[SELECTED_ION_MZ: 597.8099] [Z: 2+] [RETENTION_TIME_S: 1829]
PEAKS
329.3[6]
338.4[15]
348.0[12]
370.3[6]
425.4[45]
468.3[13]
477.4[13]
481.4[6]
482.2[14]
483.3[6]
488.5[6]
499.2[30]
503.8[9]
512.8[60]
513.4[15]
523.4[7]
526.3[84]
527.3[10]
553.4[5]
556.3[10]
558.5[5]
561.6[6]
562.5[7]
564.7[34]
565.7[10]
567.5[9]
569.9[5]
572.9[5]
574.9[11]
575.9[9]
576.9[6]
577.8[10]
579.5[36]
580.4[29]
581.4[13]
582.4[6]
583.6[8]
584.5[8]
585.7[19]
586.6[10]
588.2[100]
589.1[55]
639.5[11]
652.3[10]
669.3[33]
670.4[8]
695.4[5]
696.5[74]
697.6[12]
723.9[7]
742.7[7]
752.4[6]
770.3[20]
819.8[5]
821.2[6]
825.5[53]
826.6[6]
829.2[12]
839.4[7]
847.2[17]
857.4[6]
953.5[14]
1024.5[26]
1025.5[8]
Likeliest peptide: AVAQEGITSYR [99%]
PTMs: none
Error: +1.0 ppm
Share of listed intensity explained: 53%
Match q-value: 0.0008
Residues whose order the peaks leave open: Y10-R11
Peak identities:
338.4,y2
370.3,b4
425.4,y3
477.4,y8^2
481.4,b5-H2O
482.2,b5-NH3
483.3,b5-NH3 iso1
499.2,b5
512.8,y9^2
526.3,y4
527.3,y4 iso1
556.3,b6
562.5,y10^2
639.5,y5
652.3,b7-NH3
669.3,b7
670.4,b7 iso1
696.5,y6
697.6,y6 iso1
752.4,b8-H2O
770.3,b8
825.5,y7
826.6,y7 iso1
839.4,b9-H2O
857.4,b9
953.5,y8
1024.5,y9
1025.5,y9 iso1

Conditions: The sample was obtained from Magallana gigas. Recorded for this sample: material: gill mitochondria. Digest: trypsin. Fragmentation mode: CID. Fragments were measured at unit resolution, so match them within 0.5 m/z.